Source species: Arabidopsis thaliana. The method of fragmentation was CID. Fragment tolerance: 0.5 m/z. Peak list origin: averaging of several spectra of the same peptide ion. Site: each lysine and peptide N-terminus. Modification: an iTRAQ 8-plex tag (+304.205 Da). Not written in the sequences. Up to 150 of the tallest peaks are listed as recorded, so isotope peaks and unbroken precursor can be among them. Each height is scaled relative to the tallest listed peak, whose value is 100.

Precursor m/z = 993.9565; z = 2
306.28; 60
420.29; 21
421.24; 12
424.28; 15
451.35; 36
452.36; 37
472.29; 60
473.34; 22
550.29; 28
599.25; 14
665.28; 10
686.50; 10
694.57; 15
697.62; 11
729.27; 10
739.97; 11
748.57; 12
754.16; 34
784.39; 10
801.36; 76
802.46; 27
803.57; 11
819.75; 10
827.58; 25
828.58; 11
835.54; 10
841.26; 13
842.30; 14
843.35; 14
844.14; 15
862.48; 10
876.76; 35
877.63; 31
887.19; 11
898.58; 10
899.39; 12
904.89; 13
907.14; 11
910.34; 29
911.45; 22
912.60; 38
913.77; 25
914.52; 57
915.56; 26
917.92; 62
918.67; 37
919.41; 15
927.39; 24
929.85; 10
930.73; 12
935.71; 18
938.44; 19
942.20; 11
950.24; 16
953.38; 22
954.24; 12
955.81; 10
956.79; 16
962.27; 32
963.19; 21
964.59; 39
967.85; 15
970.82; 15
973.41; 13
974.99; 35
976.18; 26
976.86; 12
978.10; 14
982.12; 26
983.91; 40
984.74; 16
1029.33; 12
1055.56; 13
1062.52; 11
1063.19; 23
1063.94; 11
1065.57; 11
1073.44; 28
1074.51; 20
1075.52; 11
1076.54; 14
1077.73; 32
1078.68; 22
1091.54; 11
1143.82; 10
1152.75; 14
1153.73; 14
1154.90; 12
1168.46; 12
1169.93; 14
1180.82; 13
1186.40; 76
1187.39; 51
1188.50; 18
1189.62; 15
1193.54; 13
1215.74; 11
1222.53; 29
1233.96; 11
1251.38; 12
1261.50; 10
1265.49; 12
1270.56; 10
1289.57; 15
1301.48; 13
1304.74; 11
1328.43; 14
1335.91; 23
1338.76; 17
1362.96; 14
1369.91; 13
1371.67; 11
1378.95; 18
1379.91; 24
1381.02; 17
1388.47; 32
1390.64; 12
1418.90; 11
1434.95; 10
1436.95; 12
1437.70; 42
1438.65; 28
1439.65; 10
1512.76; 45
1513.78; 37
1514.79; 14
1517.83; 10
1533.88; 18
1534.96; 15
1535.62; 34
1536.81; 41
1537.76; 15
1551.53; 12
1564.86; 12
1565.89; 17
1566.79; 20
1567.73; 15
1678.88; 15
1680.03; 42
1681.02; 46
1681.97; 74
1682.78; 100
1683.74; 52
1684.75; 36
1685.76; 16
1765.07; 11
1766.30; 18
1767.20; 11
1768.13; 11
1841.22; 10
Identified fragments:
- 306.28: y2
- 424.28: a1
- 452.36: b1
- 550.29: y4
- 599.25: b2
- 665.28: y5
- 686.50: b3
- 801.36: b4
- 802.46: b4 iso1
- 910.34: y8
- 911.45: y8 iso1
- 914.52: b5
- 915.56: b5 iso1
- 1073.44: y9
- 1074.51: y9 iso1
- 1077.73: b6
- 1078.68: b6 iso1
- 1186.40: y10
- 1187.39: y10 iso1
- 1301.48: y11
- 1304.74: b9-H2O
- 1388.47: y12
- 1437.70: b10
- 1438.65: b10 iso1
- 1535.62: y13
- 1566.79: b11
- 1567.73: b11 iso1
- 1681.97: b12
Suggested sequence: FFSDIYSSADEDMR
Certainty: 99%
Chemical formula: C80[13C]7H127N20[15N]O30S | Explained intensity: 28% | Backbone bonds with an ion: 10 of 13 | From protein: Protein SGT1 homolog B (SGT1B, Q9SUT5) | Residues: 303-316